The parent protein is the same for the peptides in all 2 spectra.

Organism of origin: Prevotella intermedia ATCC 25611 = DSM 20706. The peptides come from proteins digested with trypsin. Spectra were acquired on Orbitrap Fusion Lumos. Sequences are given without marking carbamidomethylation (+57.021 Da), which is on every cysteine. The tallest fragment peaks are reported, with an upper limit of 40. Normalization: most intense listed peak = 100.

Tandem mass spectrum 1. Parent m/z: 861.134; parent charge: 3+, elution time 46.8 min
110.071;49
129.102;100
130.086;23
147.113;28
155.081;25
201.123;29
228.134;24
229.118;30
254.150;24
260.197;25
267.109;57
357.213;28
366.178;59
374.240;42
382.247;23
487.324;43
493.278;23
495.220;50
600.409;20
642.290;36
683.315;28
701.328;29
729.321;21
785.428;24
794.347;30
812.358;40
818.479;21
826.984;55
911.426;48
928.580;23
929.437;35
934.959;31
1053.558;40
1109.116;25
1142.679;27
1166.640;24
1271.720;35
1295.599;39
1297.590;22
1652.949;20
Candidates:
  VEHEFSTVPGVKEDVTNIILNLK, 0.99
Annotation:
110.071;49 [Imm-H]
129.102;100 [y1-H2O]
130.086;23 [y1-NH3]
147.113;28 [y1]
155.081;25 [internal-PG]
201.123;29 [a2]
228.134;24 [internal-NI]
229.118;30 [b2]
254.150;24 [internal-VPG]
260.197;25 [y2]
267.109;57 [internal-EH]
357.213;28 [y3-NH3]
366.178;59 [b3]
374.240;42 [y3]
382.247;23 [internal-PGVK]
487.324;43 [y4]
493.278;23 [?]
495.220;50 [b4]
600.409;20 [y5]
642.290;36 [b5]
683.315;28 [?]
701.328;29 [a6]
729.321;21 [b6]
785.428;24 [?]
794.347;30 [?]
812.358;40 [b7-H2O]
818.479;21 [?]
826.984;55 [y15++]
911.426;48 [b8-H2O]
928.580;23 [y8]
929.437;35 [b8]
934.959;31 [b17++]
1053.558;40 [?]
1109.116;25 [?]
1142.679;27 [y10]
1166.640;24 [?]
1271.720;35 [y11]
1295.599;39 [?]
1297.590;22 [?]
1652.949;20 [y15]

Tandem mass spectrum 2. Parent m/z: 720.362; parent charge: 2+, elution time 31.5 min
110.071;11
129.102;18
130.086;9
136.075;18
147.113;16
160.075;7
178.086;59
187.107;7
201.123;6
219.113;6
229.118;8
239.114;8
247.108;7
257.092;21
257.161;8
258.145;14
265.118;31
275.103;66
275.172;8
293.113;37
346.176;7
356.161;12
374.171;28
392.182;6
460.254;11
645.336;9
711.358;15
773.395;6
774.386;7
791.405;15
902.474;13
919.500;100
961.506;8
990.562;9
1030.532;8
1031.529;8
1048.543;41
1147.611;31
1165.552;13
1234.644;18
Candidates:
  (+42.01)-YSVEPYRVEQK, 0.85
Annotation:
110.071;11 [?]
129.102;18 [y1-H2O]
130.086;9 [y1-NH3]
136.075;18 [Imm-Y]
147.113;16 [y1]
160.075;7 [?]
178.086;59 [a1]
187.107;7 [internal-SV]
201.123;6 [internal-VE-CO]
219.113;6 [?]
229.118;8 [internal-VE]
239.114;8 [?]
247.108;7 [?]
257.092;21 [?]
257.161;8 [y2-H2O]
258.145;14 [y2-NH3]
265.118;31 [a2]
275.103;66 [b2-H2O]
275.172;8 [y2]
293.113;37 [b2]
346.176;7 [?]
356.161;12 [?]
374.171;28 [b3-H2O]
392.182;6 [b3]
460.254;11 [y7++]
645.336;9 [internal-PYRVE]
711.358;15 [precursor-H2O++]
773.395;6 [internal-PYRVEQ]
774.386;7 [?]
791.405;15 [?]
902.474;13 [y7-NH3]
919.500;100 [y7]
961.506;8 [?]
990.562;9 [?]
1030.532;8 [y8-H2O]
1031.529;8 [y8-H2O M+1]
1048.543;41 [y8]
1147.611;31 [y9]
1165.552;13 [b9]
1234.644;18 [y10]

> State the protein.
DNA-directed RNA polymerase subunit alpha (rpoA, A0A2G8I966).

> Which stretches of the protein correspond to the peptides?
VEHEFSTVPGVKEDVTNIILNLK (62-84), YSVEPYRVEQK (182-192).

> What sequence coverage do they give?
Coverage by residue: 34 of 332 (10%).